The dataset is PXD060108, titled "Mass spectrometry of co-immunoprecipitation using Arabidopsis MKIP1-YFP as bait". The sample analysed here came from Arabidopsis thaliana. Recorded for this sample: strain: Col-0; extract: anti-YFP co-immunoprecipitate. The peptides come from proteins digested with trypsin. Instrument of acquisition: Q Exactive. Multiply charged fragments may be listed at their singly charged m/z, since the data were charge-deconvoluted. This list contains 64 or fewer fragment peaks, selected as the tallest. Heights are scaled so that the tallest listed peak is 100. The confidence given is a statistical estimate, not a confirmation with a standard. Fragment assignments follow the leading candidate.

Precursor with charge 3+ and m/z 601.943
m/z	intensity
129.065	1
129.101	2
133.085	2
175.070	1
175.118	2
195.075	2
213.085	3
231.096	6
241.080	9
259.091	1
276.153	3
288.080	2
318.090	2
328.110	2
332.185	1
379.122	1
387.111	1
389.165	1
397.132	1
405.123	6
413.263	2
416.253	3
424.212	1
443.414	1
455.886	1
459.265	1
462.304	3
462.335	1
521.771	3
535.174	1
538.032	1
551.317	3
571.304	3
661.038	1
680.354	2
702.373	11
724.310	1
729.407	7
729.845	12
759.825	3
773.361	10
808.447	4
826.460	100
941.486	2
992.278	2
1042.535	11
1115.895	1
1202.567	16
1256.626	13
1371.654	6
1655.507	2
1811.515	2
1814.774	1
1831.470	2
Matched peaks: 129.101 [y1-H2O]; 175.070 [int. SS]; 213.085 [int. DP]; 231.096 [a2]; 241.080 [b2-H2O]; 259.091 [b2]; 276.153 [y2]; 318.090 [int. SDD]; 328.110 [b3-H2O]; 405.123 [int. SSDD]; 521.771 [y9++]; 551.317 [int. PPKVE]; 571.304 [y10++]; 680.354 [int. PPKVEE]; 729.407 [y6]; 729.845 [y13++]; 773.361 [y14++]; 808.447 [y7-H2O]; 826.460 [y7]; 941.486 [y8]; 1042.535 [y9]; 1256.626 [y11]; 1371.654 [y12]
Peptide call: EESSDDVTDPPKVEEK
Estimated probability: 99%
Formula: C74H118N18O34 | Intensity explained: 74% | Bonds covered: 10 of 15 | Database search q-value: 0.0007 | Measured neutral mass: 1802.807 Da | Order taken from the database: P11-E14, E15-K16